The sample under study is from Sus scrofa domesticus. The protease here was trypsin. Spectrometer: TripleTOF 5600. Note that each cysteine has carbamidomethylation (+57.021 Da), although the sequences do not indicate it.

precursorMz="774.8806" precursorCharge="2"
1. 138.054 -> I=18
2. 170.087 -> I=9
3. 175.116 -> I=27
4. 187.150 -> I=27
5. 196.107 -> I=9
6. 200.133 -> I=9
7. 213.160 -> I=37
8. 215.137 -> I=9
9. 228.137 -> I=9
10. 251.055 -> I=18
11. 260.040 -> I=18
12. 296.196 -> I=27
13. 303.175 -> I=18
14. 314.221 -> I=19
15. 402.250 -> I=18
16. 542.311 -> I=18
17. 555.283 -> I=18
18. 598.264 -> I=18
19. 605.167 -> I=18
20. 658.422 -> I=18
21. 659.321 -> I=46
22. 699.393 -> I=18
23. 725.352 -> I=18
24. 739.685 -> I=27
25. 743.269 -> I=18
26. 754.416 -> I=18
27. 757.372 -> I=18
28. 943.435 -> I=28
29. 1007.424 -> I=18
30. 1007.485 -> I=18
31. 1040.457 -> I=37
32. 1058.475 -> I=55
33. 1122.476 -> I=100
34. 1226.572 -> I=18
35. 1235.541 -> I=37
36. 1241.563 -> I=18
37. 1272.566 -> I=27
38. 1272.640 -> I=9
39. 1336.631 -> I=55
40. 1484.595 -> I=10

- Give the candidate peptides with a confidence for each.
  VLTLDSM(ox)NPCVQR
Match probability: 99%

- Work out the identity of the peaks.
  175.116 -> y1, 303.175 -> y2, 402.250 -> y3, 659.321 -> y5, 1007.424 -> y8, 1122.476 -> y9, 1235.541 -> y10, 725.352 -> y12^2, 213.160 -> b2, 542.311 -> b5, 943.435 -> y8-64, 296.196 -> b3-18

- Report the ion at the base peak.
  That peak, m/z 1122.476, is y9: the last 9 residues (DSMNPCVQR), charge 1+.

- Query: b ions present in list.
  b2 and b5.

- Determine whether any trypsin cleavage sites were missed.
  No, none.